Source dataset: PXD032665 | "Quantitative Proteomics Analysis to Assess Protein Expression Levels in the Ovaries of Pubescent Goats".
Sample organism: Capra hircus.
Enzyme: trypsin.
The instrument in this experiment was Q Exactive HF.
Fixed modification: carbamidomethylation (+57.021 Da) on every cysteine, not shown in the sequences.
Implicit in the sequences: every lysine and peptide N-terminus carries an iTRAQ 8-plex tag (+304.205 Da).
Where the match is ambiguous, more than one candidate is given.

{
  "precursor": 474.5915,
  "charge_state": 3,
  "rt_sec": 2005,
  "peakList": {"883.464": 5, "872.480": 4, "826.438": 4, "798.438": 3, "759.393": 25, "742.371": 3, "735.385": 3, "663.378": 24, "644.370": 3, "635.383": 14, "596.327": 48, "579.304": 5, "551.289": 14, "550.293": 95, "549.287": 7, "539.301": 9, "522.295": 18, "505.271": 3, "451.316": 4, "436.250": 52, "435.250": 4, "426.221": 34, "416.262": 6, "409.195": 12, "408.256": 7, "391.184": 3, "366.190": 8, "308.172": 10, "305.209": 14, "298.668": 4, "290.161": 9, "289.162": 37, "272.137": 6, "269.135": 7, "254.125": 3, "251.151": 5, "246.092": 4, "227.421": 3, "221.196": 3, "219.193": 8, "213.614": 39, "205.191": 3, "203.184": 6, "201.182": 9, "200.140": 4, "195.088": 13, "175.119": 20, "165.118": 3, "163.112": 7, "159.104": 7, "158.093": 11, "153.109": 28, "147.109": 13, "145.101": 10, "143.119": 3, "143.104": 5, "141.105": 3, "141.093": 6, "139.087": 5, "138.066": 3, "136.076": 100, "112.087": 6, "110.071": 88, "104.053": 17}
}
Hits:
- MNLYGLHGGR, high
Mods: only the fixed ones; Molecular formula: C55[13C]7H100N19[15N]O16S; Backbone bonds with an ion: 8 of 9; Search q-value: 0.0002; Protein: Fibronectin type-III domain-containing protein (A0A452FM33); Organism: Capra hircus; Precursor neutral mass: 1420.753 Da
Peak identities:
175.12: y(1) +R
289.16: y(3) +GG
426.22: y(4) +H
213.61: y(4)^2+
539.30: y(5) +L
596.33: y(6) +G
298.67: y(6)^2+
759.39: y(7) +Y
872.48: y(8) +L
436.25: b(1) +M
550.29: b(2) +N
663.38: b(3) +L
826.44: b(4) +Y
883.46: b(5) +G
158.09: y(1)-NH3
272.14: y(3)-NH3
409.20: y(4)-NH3
579.30: y(6)-NH3
742.37: y(7)-NH3
408.26: a(1)
522.30: a(2)
635.38: a(3)
195.09: HG internal
251.15: LH internal
308.17: GLH internal
104.05: imm M
110.07: imm H
112.09: imm R-NH3
136.08: imm Y